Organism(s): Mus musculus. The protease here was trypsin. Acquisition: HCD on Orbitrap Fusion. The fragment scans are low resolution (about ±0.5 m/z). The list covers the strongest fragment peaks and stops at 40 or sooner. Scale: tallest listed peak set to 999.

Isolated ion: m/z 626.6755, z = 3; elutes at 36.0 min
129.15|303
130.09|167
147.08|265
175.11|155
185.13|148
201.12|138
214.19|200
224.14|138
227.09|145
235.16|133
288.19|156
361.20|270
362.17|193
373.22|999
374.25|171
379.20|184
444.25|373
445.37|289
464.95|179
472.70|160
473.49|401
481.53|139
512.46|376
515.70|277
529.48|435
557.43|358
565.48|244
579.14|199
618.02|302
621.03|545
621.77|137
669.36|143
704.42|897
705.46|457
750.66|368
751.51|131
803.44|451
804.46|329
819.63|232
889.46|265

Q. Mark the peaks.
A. 129.15 (y1-H2O); 147.08 (y1); 214.19 (a2); 224.14 (b2-H2O); 361.20 (b3-H2O); 373.22 (y3); 374.25 (y3 13C); 379.20 (b3); 444.25 (y4); 472.70 (b8-H2O^2); 557.43 (y5); 621.03 (parent-H2O^3); 704.42 (y6); 705.46 (y6 13C); 750.66 (y13^2); 803.44 (y7)

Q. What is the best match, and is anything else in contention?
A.
1. QLHPKENDLVFLAPEK: 0.99

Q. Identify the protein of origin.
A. Probable helicase senataxin (Setx, A2AKX3), residues 1783 to 1798.

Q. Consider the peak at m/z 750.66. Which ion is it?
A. m/z 750.66 represents y13^2, namely the last 13 residues (PKENDLVFLAPEK), charge 2+.

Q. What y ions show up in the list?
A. y1, y3, y4, y5, y6, y7 and y13.

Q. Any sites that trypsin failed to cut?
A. 1, namely after K5.